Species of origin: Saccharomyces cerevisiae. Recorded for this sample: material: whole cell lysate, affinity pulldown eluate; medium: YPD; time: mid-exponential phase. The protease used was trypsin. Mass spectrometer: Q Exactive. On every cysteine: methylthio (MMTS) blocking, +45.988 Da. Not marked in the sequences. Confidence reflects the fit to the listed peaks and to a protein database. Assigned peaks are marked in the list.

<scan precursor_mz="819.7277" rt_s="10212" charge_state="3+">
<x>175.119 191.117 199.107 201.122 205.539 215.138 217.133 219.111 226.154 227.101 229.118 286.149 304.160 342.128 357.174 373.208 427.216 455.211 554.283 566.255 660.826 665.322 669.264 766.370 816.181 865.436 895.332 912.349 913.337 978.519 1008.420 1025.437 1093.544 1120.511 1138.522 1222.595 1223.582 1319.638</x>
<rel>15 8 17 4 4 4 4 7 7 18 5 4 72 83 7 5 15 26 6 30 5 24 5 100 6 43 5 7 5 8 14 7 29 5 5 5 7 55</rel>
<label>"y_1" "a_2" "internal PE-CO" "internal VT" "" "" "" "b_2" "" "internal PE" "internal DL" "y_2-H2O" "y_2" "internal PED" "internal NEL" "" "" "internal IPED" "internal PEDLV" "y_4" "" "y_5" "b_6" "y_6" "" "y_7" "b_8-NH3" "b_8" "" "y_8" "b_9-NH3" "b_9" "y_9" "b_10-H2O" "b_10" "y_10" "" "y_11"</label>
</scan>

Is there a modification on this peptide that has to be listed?
Nope.

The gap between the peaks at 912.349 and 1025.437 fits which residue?
The observed gap, 113.088, agrees with the residue mass of leucine or isoleucine (L/I), 113.084.

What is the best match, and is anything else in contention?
{"AFMDGFNELIPEDLVTVFDER": "firm, 99%"}

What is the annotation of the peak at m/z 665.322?
That peak, m/z 665.322, is y_5: the last 5 residues (VFDER), charge 1+.